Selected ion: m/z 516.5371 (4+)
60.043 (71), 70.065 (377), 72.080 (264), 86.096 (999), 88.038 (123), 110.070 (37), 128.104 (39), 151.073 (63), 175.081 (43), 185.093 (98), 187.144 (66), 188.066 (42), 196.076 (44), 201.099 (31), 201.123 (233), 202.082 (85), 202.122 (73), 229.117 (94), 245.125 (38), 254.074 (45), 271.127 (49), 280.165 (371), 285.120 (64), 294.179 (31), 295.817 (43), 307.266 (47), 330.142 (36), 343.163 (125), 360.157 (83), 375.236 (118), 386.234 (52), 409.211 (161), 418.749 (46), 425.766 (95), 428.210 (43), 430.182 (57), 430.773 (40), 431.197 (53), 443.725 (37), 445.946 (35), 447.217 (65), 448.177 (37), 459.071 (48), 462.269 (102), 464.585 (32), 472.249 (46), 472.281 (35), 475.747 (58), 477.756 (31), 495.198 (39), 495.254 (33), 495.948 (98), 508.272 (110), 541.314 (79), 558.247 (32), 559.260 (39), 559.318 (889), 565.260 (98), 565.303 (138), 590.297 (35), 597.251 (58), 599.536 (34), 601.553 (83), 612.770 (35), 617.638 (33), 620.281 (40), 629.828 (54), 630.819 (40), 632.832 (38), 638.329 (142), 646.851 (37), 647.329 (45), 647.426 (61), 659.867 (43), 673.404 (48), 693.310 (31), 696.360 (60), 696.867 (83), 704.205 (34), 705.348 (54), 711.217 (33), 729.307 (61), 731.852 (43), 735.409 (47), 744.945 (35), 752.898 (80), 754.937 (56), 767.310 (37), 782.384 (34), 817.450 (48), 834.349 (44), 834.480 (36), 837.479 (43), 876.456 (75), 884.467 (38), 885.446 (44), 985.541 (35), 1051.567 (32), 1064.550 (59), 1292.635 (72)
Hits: {"DLNSQGLRPPVDVLPSLSR": 0.99}
Mods: none | Monoisotopic mass: 2062.1171 Da | Intensity explained: 57% | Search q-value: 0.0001 | Organism: Haloferax mediterranei | Residues whose order the peaks leave open: D1-L2, S4-Q5, G6-R8, P9-D12, L17-R19
Fragment ions: P immonium 70.065; V immonium 72.080; L/I immonium 86.096; a1+ 88.038; internal-PS 185.093; a2+ 201.123; internal-NS 202.082; b2+ 229.117; y2-NH3+ 245.125; y5++ 280.165; internal-PPV 294.179; internal-NSQ 330.142; b3+ 343.163; y3+ 375.236; y7++ 386.234; y4+ 462.269; internal-PPVDV 508.272; y5-H2O+ 541.314; b5+ 558.247; y5+ 559.318; b6-H2O+ 597.251; b12-NH3++ 638.329; y12-NH3++ 659.867; b13++ 696.360; b13++ 13C 696.867; y14-NH3++ 744.945; b14++ 752.898; b8+ 884.467; b12+ 1292.635

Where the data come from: The biological material was derived from Haloferax mediterranei ATCC 33500. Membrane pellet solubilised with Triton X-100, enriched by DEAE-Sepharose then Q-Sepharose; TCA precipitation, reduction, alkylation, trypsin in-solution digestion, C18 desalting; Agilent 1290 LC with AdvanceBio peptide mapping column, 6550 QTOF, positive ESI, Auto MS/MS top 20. Cleaved with trypsin. Tandem mass spectra were obtained by CID.